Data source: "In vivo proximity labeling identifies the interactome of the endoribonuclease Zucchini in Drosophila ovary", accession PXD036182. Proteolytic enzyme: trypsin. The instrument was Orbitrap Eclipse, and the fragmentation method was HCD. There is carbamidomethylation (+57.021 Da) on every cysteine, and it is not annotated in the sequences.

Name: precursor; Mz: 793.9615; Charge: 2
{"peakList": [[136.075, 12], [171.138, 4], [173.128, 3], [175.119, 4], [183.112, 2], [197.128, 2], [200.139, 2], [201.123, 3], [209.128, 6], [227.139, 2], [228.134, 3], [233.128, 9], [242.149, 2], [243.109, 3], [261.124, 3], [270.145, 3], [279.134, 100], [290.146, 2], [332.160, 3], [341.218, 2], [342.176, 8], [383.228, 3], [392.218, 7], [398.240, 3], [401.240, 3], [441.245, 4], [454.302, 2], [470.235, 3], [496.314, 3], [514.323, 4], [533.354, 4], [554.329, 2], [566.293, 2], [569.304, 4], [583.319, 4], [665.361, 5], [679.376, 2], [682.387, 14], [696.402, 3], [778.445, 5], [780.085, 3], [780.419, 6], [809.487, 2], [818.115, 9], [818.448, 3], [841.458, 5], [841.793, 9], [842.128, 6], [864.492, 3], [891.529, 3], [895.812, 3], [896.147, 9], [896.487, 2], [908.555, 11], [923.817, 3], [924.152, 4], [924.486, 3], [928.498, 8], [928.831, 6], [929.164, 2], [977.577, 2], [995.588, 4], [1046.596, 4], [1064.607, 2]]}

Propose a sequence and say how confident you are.
VNQVQIILSSILPY [firm, 99%]

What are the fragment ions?
136.075 immonium Y
173.128 int(LS-CO)
183.112 int(LS-H2O)
200.139 int(QV-CO)
201.123 int(LS)
228.134 int(QV)
242.149 int(QI)
243.109 int(NQ)
261.124 y2-H2O
279.134 y2
341.218 int(VQI)
342.176 b3
392.218 y3
401.240 int(ILSS)
441.245 b4
454.302 int(VQII)
470.235 int(NQVQ)
569.304 b5
665.361 b6-NH3
682.387 b6
778.445 b7-NH3
891.529 b8-NH3
908.555 b8
977.577 b9-H2O
995.588 b9
1064.607 b10-H2O

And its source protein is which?
Serine/threonine-protein phosphatase PP2A 65 kDa regulatory subunit (Pp2A-29B, P36179), residues 318 to 331.

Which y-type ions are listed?
y2 and y3.

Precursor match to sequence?
The mass error is +0.3 ppm, as the calculated m/z is 793.9612.

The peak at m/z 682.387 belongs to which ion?
m/z 682.387 = b6; the first 6 residues (VNQVQI), charge 1+.